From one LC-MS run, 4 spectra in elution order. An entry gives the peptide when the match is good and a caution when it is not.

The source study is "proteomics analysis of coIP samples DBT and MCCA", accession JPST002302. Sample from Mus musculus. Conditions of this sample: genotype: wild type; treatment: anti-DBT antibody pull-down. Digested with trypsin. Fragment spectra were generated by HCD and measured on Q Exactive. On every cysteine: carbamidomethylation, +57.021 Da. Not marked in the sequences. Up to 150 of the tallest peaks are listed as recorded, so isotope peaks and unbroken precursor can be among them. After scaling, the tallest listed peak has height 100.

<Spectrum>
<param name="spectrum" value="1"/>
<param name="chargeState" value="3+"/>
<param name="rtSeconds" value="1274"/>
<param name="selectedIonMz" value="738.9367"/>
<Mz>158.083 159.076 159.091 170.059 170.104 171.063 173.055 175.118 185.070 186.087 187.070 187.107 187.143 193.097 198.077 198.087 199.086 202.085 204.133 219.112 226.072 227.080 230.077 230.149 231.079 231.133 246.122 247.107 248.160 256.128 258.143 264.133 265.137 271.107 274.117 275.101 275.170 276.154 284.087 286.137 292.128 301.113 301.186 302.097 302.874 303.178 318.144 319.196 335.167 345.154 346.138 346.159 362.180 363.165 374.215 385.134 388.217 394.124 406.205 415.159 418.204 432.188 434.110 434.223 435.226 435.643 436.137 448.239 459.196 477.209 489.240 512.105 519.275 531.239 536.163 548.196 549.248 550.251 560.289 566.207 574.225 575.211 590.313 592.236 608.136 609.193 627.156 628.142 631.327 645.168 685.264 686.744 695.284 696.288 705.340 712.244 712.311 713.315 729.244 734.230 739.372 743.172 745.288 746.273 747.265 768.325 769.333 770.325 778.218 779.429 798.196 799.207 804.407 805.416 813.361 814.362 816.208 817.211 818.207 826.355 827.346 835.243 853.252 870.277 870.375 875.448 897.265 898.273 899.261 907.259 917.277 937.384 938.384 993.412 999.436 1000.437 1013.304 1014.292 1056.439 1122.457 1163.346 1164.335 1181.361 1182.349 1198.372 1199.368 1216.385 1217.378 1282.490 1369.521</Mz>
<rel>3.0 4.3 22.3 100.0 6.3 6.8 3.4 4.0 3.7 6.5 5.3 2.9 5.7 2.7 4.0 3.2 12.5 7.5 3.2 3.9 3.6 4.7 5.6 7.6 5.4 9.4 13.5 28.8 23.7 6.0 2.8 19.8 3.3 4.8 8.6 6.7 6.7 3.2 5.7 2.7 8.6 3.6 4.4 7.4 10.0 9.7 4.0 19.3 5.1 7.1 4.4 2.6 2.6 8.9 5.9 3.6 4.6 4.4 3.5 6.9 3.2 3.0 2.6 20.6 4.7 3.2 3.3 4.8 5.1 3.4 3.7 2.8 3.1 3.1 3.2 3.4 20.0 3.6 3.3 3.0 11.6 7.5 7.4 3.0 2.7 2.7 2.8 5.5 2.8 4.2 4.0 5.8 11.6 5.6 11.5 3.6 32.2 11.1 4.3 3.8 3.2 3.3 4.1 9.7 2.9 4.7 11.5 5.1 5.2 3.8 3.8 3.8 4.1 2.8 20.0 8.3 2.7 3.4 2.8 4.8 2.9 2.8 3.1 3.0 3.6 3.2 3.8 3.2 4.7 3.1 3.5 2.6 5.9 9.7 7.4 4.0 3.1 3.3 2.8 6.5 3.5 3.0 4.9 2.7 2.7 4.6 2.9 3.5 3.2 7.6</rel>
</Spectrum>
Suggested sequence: QYANDNGVDGEWTYDDATK + an iron(III) ion in place of three protons (+52.911 Da) (site open) (confidence 90%)
Peak annotations: 248.160 is y2 | 319.196 is y3 | 434.223 is y4 | 549.248 is y5 | 712.311 is y6 | 813.361 is y7 | 999.436 is y8 | 292.128 is b2 | 363.165 is b3 | 477.209 is b4 | 816.208 is b7 | 230.149 is y2-H2O | 231.133 is y2-NH3 | 301.186 is y3-H2O | 531.239 is y5-H2O | 695.284 is y6-NH3 | 274.117 is b2-H2O | 275.101 is b2-NH3 | 345.154 is b3-H2O | 346.138 is b3-NH3 | 459.196 is b4-H2O | 798.196 is b7-H2O | 897.265 is b8-H2O | 264.133 is a2 | 335.167 is a3 | 284.087 is int. DGE-H2O | 302.097 is int. DGE | 394.124 is int. YDD | 159.091 is imm W | 265.137 is a2 isotope | 346.159 is b3-H2O isotope | 435.226 is y4 isotope | 550.251 is y5 isotope | 696.288 is y6-NH3 isotope | 713.315 is y6 isotope | 814.362 is y7 isotope | 898.273 is b8-H2O isotope | 1000.437 is y8 isotope

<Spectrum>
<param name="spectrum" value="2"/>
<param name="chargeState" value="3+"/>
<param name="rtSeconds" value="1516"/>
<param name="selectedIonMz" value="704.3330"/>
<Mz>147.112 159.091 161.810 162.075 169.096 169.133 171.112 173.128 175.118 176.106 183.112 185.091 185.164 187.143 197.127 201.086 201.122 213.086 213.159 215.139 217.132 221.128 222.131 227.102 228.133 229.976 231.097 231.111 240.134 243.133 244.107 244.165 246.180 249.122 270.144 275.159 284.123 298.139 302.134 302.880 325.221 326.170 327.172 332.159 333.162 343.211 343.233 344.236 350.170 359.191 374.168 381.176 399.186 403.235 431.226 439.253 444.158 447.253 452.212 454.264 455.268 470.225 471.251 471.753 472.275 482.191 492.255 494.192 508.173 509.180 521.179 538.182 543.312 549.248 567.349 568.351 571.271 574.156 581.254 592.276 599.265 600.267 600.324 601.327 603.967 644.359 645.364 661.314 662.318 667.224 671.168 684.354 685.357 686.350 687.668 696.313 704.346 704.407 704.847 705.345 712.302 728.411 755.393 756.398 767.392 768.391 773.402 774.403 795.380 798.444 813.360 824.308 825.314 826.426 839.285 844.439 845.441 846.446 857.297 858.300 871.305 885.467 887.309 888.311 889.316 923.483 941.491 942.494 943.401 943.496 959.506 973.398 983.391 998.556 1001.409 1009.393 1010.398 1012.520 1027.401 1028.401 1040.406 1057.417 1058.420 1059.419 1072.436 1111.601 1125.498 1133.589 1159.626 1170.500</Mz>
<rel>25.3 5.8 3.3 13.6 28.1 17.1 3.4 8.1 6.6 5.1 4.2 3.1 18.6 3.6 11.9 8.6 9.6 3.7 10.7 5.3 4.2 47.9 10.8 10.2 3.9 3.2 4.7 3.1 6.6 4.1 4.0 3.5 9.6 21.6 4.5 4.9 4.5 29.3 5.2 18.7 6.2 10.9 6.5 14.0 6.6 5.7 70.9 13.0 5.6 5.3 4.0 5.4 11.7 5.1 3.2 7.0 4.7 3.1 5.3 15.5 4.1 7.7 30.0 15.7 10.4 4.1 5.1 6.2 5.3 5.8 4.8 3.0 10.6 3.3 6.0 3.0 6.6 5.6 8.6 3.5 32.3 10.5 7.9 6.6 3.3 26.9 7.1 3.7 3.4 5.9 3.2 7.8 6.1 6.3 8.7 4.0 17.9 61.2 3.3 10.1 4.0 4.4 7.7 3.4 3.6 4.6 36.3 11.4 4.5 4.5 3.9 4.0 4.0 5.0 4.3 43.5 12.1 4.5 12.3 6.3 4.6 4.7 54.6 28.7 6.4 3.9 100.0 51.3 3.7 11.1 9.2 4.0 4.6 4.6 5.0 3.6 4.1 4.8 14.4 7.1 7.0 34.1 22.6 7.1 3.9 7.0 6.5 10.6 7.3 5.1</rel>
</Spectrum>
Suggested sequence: VLASNEYGIGLPAETAEPVK + an iron(III) ion in place of three protons (+52.911 Da) (site open) (confidence 90%)
Peak annotations: 147.112 is y1 | 246.180 is y2 | 343.233 is y3 | 472.275 is y4 | 543.312 is y5 | 644.359 is y6 | 773.402 is y7 | 844.439 is y8 | 941.491 is y9 | 471.251 is y9^2 | 1111.601 is y11 | 213.159 is b2 | 667.224 is b6 | 887.309 is b8 | 1057.417 is b10 | 1170.500 is b11 | 325.221 is y3-H2O | 454.264 is y4-H2O | 755.393 is y7-H2O | 826.426 is y8-H2O | 923.483 is y9-H2O | 185.164 is a2 | 169.096 is int. PA | 169.133 is int. PV-CO | 171.112 is int. GI | 197.127 is int. PV | 201.086 is int. AE | 213.086 is int. ET-H2O | 227.102 is int. EP | 228.133 is int. GIG | 231.097 is int. ET | 284.123 is int. AET-H2O | 298.139 is int. PAE | 302.134 is int. AET | 326.170 is int. EPV | 399.186 is int. PAET | 470.225 is int. PAETA | 599.265 is int. PAETAE | 344.236 is y3 isotope | 455.268 is y4-H2O isotope | 471.753 is y9^2 isotope | 600.267 is int. PAETAE isotope | 645.364 is y6 isotope | 756.398 is y7-H2O isotope | 774.403 is y7 isotope | 845.441 is y8 isotope | 846.446 is y8 2nd isotope | 888.311 is b8 isotope | 889.316 is b8 2nd isotope | 942.494 is y9 isotope | 943.496 is y9 2nd isotope | 1058.420 is b10 isotope | 1059.419 is b10 2nd isotope

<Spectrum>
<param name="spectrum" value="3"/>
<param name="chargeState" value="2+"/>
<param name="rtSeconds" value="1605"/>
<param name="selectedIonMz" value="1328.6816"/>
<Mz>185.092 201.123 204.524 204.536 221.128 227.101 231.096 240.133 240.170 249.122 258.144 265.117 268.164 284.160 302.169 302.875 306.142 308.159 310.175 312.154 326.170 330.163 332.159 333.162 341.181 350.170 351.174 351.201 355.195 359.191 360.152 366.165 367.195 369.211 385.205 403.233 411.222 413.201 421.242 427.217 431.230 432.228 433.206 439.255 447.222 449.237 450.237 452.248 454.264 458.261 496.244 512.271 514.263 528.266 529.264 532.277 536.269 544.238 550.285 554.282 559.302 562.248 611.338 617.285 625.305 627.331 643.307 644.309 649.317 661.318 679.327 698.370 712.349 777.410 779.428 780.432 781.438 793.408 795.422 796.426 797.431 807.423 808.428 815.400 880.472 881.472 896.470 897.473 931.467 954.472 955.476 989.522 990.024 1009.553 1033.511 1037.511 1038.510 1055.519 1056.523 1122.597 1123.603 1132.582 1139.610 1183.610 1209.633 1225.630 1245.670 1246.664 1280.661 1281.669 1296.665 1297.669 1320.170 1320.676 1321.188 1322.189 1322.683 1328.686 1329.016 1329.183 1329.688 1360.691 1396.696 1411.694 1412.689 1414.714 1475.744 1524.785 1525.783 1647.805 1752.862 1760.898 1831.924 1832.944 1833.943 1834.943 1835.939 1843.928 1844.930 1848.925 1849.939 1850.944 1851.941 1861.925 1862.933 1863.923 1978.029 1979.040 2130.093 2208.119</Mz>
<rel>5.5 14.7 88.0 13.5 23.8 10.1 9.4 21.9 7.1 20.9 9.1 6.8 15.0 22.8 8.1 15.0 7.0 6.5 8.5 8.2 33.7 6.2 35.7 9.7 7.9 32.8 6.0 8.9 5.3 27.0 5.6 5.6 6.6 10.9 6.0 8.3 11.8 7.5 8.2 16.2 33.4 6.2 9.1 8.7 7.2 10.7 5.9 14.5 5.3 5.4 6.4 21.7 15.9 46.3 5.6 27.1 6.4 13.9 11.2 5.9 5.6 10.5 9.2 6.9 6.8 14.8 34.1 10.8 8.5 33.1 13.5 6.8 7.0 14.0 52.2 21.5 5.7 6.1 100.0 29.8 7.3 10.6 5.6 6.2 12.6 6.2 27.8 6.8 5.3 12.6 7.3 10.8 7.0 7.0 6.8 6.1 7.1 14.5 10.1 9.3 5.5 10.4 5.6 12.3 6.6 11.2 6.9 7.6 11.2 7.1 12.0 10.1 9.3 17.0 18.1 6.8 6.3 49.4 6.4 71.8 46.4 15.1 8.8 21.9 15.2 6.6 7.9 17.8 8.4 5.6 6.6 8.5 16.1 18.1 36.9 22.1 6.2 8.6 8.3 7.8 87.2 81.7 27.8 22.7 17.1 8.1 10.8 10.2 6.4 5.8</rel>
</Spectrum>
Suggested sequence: unidentified

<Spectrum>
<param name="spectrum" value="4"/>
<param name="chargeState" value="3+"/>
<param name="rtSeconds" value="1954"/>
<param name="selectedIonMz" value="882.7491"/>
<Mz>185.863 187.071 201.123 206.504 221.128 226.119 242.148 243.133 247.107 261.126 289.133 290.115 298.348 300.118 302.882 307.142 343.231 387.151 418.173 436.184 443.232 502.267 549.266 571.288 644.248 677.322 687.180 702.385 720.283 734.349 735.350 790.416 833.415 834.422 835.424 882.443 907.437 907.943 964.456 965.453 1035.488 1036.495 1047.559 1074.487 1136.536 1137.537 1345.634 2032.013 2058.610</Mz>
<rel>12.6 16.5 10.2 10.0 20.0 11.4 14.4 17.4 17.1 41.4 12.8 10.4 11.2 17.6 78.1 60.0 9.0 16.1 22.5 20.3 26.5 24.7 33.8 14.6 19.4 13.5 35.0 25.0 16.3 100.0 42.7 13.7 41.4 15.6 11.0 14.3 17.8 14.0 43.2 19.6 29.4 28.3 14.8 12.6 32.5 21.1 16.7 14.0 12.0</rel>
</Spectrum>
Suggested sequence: LM(+15.99)LQSISPSDAGEYTAMVGQLECK as its M+2 isotope (confidence 99%)
Peak annotations: 307.142 is y2 | 436.184 is y3 | 549.266 is y4 | 677.322 is y5 | 734.349 is y6 | 833.415 is y7 | 964.456 is y8 | 1035.488 is y9 | 1136.536 is y10 | 261.126 is b2 | 502.267 is b4 | 702.385 is b6 | 1345.634 is b13 | 289.133 is y2-H2O | 290.115 is y2-NH3 | 418.173 is y3-H2O | 571.288 is b5-H2O | 187.071 is int. DA | 201.123 is int. SI | 242.148 is int. LQ | 243.133 is int. LE | 300.118 is int. PSD | 387.151 is int. SPSD | 735.350 is y6 isotope | 834.422 is y7 isotope | 835.424 is y7 2nd isotope | 965.453 is y8 isotope | 1036.495 is y9 isotope | 1137.537 is y10 isotope